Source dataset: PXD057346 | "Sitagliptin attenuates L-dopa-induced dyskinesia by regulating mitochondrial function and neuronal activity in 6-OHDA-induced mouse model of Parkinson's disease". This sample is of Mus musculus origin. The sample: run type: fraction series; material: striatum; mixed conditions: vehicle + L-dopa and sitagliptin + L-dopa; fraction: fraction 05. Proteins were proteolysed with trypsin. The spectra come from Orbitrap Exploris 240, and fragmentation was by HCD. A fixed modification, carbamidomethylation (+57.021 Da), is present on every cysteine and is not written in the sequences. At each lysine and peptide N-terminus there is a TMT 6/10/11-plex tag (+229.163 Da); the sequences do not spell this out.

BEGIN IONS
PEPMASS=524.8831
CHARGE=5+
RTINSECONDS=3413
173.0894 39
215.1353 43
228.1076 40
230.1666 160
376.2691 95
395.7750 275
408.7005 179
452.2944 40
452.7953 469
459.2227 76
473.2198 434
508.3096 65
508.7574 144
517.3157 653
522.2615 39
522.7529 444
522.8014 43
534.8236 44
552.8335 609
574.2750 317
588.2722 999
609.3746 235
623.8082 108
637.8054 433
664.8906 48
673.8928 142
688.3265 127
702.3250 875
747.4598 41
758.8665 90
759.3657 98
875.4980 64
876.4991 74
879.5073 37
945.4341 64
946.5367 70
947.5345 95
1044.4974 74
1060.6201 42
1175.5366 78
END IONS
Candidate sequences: {"EERGDEVMVELAENGKK": "99%"}
Modified residues: only the fixed ones | Calculated monoisotopic mass: 2619.4147 Da | Bond coverage: 11 of 16 | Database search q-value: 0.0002 | Species: Mus musculus | Measured neutral mass: 2619.379 Da | Residues the ladder does not order: E1-D5, G15-K16
Annotation: 230.1666 whole tag, 376.2691 y1, 395.7750 y3²⁺, 408.7005 b5²⁺, 452.7953 y4²⁺, 459.2227 EVMV internal, 473.2198 b6²⁺, 508.3096 y5-H2O²⁺, 517.3157 y5²⁺, 522.7529 b7²⁺, 552.8335 y6²⁺, 588.2722 b8²⁺, 609.3746 y7²⁺, 637.8054 b9²⁺, 664.8906 y8-H2O²⁺, 673.8928 y8²⁺, 702.3250 b10²⁺, 758.8665 b11²⁺, 759.3657 b11²⁺ isotope, 945.4341 b6, 1044.4974 b7, 1175.5366 b8